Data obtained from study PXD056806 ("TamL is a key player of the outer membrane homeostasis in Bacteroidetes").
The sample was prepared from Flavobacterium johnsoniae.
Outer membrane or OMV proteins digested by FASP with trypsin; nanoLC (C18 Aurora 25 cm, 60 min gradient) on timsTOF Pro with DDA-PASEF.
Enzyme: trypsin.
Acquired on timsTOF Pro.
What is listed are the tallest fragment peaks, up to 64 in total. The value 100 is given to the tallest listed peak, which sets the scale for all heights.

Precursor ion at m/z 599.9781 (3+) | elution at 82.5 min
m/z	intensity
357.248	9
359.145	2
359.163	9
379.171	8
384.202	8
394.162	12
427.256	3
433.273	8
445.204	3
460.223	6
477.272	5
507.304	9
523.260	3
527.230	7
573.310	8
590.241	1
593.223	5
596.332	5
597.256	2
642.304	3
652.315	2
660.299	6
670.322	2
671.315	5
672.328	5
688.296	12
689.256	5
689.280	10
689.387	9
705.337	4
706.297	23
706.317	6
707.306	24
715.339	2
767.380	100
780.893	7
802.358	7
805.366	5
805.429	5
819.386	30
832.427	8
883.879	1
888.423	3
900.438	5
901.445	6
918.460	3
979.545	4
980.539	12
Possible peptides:
  NDELYAIVLPFSNFR (90%)
Calculated monoisotopic mass: 1796.9097 Da
Matched intensity: 50%
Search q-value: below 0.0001
Source protein: NTE family protein (SAMN05444388_10988, A0A1M5S1J3)
Protein positions: 136-150
Taxon: Flavobacterium johnsoniae
Measured neutral mass: 1796.912 Da
Order not shown by the fragments: N1-A6, S12-R15
Peak annotations:
357.248	9	?
359.145	2	?
359.163	9	?
379.171	8	?
384.202	8	y6++
394.162	12	?
427.256	3	?
433.273	8	?
445.204	3	?
460.223	6	?
477.272	5	?
507.304	9	?
523.260	3	y4
527.230	7	?
573.310	8	?
590.241	1	?
593.223	5	?
596.332	5	?
597.256	2	?
642.304	3	?
652.315	2	y5-H2O
660.299	6	?
670.322	2	y5
671.315	5	?
672.328	5	?
688.296	12	b6-H2O
689.256	5	?
689.280	10	b6-NH3
689.387	9	?
705.337	4	?
706.297	23	b6
706.317	6	?
707.306	24	?
715.339	2	?
767.380	100	y6
780.893	7	?
802.358	7	b7-NH3
805.366	5	?
805.429	5	?
819.386	30	b7
832.427	8	?
883.879	1	?
888.423	3	?
900.438	5	b8-H2O
901.445	6	b8-NH3
918.460	3	b8
979.545	4	y8
980.539	12	?